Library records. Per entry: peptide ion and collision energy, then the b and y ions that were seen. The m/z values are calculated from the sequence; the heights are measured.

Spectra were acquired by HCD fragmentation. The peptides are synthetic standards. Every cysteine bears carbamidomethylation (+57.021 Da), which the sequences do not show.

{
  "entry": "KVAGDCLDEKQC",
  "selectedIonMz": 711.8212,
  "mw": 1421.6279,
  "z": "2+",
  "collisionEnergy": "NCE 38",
  "ms2": [[179.0485,100,"y1"],[228.1707,31,"b2"],[299.2078,31,"b3"],[307.1071,56,"y2"],[435.2020,75,"y3"],[471.2562,31,"b5"],[564.2446,31,"y4"],[631.2868,19,"b6"],[679.2715,19,"y5"],[744.3709,19,"b7"],[859.3978,44,"b8"],[952.3863,6,"y7"],[988.4404,25,"b9"],[1116.5354,19,"b10"],[1124.4347,6,"y9"],[1195.4718,19,"y10"]]
}

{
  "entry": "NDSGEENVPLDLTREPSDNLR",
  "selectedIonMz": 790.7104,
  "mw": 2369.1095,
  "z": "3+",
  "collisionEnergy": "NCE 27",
  "ms2": [[230.0771,24,"b2"],[317.1092,6,"b3"],[374.1306,2,"b4"],[402.2459,5,"y3"],[503.1732,4,"b5"],[544.2782,2,"y9 2+"],[600.8202,7,"y10 2+"],[632.2158,2,"b6"],[658.3337,3,"y11 2+"],[701.3577,3,"y6"],[714.8757,2,"y12 2+"],[746.2587,2,"b7"],[763.4021,100,"y13 2+"],[812.9363,15,"y14 2+"],[845.3271,6,"b8"],[869.9578,24,"y15 2+"],[934.4791,26,"y16 2+"],[999.0004,8,"y17 2+"],[1027.5111,27,"y18 2+"],[1071.0271,25,"y19 2+"],[1128.5405,1,"y20 2+"]]
}

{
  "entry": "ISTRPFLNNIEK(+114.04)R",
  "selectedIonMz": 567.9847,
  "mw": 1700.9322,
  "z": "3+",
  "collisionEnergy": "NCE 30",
  "ms2": [[175.1190,10,"y1"],[201.1234,12,"b2"],[330.1954,4,"y4 2+"],[351.7003,2,"b6 2+"],[387.2169,3,"y5 2+"],[408.2423,4,"b7 2+"],[417.2568,18,"y2"],[444.2383,4,"y6 2+"],[458.2722,5,"b4"],[465.2638,10,"b8 2+"],[522.2853,15,"b9 2+"],[546.2994,80,"y3"],[578.8273,3,"b10 2+"],[622.8409,2,"y9 2+"],[659.3835,26,"y4"],[700.8915,3,"y10 2+"],[702.3933,21,"b6"],[751.4153,31,"y11 2+"],[764.4175,13,"b12 2+"],[773.4265,23,"y5"],[794.9313,100,"y12 2+"],[815.4774,17,"b7"],[887.4694,12,"y6"],[929.5203,19,"b8"],[1043.5632,22,"b9"]]
}

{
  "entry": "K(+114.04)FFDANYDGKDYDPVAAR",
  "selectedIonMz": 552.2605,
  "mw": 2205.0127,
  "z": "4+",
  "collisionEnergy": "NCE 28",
  "ms2": [[175.1190,16,"y1"],[246.1561,4,"y2"],[257.1608,57,"y5 2+"],[317.1932,100,"y3"],[390.2136,14,"b2"],[416.2616,29,"y4"],[513.3143,80,"y5"],[537.2820,14,"b3"],[546.2776,23,"y10 2+"],[603.7911,42,"y11 2+"],[628.3413,13,"y6"],[652.3090,19,"b4"],[685.3228,22,"y12 2+"],[708.3149,9,"b11 2+"],[723.3461,21,"b5"],[742.3442,34,"y13 2+"],[789.8466,10,"b12 2+"],[837.3890,32,"b6"],[847.3601,49,"b13 2+"],[906.4316,15,"y8"]]
}

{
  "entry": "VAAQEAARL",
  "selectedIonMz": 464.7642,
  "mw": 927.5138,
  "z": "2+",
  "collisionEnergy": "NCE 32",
  "ms2": [[132.1019,3,"y1"],[171.1128,61,"b2"],[242.1499,8,"b3"],[288.2030,6,"y2"],[344.1928,5,"y6 2+"],[359.2401,11,"y3"],[370.2085,2,"b4"],[379.7114,2,"y7 2+"],[430.2773,38,"y4"],[559.3198,79,"y5"],[687.3784,48,"y6"],[758.4155,100,"y7"],[829.4526,52,"y8"]]
}

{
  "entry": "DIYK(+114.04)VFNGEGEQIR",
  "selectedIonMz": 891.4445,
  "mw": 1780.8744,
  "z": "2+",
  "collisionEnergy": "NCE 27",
  "ms2": [[175.1190,9,"y1"],[229.1183,12,"b2"],[288.2030,4,"y2"],[392.1816,5,"b3"],[416.2616,8,"y3"],[545.3042,4,"y4"],[602.3256,24,"y5"],[634.3195,17,"b4"],[695.8573,29,"y11 2+"],[731.3682,7,"y6"],[733.3879,16,"b5"],[777.3890,38,"y12 2+"],[788.3897,40,"y7"],[880.4564,6,"b6"],[902.4326,43,"y8"],[994.4993,4,"b7"],[1049.5011,100,"y9"],[1148.5695,75,"y10"],[1390.7074,9,"y11"]]
}

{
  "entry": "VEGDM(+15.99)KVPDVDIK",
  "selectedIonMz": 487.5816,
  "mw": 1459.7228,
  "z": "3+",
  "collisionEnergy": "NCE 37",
  "ms2": [[147.1128,57,"y1"],[229.1183,31,"b2"],[260.1969,86,"y2"],[286.1397,2,"b3"],[343.6896,4,"y6 2+"],[375.2238,22,"y3"],[401.1667,5,"b4"],[457.2713,1,"y8 2+"],[474.2922,28,"y4"],[530.7890,2,"y9 2+"],[589.3192,8,"y5"],[616.8132,1,"y11 2+"],[676.2971,16,"b6"],[686.3719,100,"y6"],[775.3655,2,"b7"],[785.4404,21,"y7"],[913.5353,6,"y8"]]
}

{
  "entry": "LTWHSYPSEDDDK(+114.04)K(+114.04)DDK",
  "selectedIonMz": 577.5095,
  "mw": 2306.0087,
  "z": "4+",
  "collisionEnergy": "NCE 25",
  "ms2": [[147.1128,8,"y1"],[215.1390,15,"b2"],[262.1397,21,"y2"],[377.1667,6,"y3"],[394.6899,7,"b6 2+"],[431.2249,7,"y5 2+"],[443.2163,3,"b7 2+"],[488.7383,7,"y6 2+"],[507.2217,45,"y11 3+"],[546.2518,11,"y7 2+"],[551.2536,3,"b9 2+"],[603.7653,8,"y8 2+"],[619.3046,12,"y4"],[625.3093,7,"b5"],[636.2732,14,"y14 3+"],[668.2866,9,"y9 2+"],[698.2996,54,"y15 3+"],[711.8026,23,"y10 2+"],[731.9822,78,"y16 3+"],[760.3290,100,"y11 2+"],[788.3726,17,"b6"],[841.8607,7,"y12 2+"],[861.4424,4,"y5"],[885.3766,16,"y13 2+"],[953.9061,12,"y14 2+"],[976.4694,4,"y6"],[1206.5233,5,"y8"]]
}

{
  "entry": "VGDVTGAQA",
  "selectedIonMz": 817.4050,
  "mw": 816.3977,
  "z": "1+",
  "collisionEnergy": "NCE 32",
  "ms2": [[157.0972,5,"b2"],[218.1135,36,"y2"],[272.1241,100,"b3"],[289.1506,11,"y3"],[346.1721,7,"y4"],[371.1925,16,"b4"],[447.2198,31,"y5"],[472.2402,21,"b5"],[529.2617,17,"b6"],[546.2882,5,"y6"],[600.2988,31,"b7"],[728.3574,13,"b8"]]
}

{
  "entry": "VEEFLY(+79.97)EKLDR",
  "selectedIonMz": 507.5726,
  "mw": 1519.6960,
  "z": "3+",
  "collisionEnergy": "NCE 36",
  "ms2": [[175.1190,55,"y1"],[229.1183,39,"b2"],[290.1459,24,"y2"],[330.6874,1,"y5 2+"],[358.1609,4,"b3"],[403.2299,40,"y3"],[452.2022,50,"y6 2+"],[508.7443,57,"y7 2+"],[531.3250,42,"y4"],[582.2784,32,"y8 2+"],[646.7997,4,"y9 2+"],[660.3675,55,"y5"],[903.3972,100,"y6"],[1016.4813,47,"y7"],[1163.5497,15,"y8"]]
}